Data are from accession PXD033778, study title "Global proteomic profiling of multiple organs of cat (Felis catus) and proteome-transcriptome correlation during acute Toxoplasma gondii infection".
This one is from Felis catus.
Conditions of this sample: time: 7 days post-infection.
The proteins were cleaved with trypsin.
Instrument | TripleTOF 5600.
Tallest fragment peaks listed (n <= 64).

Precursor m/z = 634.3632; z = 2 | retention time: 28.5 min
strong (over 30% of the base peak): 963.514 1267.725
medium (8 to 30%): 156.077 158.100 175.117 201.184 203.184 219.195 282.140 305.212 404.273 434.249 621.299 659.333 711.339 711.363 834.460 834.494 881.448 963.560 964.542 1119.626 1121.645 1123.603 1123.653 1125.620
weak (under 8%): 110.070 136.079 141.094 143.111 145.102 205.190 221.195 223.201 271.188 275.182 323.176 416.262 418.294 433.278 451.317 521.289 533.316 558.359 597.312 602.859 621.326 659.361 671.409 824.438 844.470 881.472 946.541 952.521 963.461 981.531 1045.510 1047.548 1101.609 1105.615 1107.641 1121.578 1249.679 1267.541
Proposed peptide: (+304.21)-EYNIGVLR
Chance of being right: 0.99
Modified residues: an iTRAQ 8-plex tag on the N-terminus
Theoretical neutral mass: 1266.7239 Da
Precursor error: -9.5 ppm
Explained intensity: 41%
Cleavages seen: 6 of 7
Taxon: Felis catus
Precursor neutral mass: 1266.712 Da
Order not fixed by the main ion series: V6-L7
Matched peaks: 175.117: y1; 305.212: tag ion; 434.249: b1; 597.312: b2; 671.409: y6; 711.363: b3; 824.438: b4; 834.494: y7; 881.472: b5; 963.514: b6-NH3; 1267.725: precursor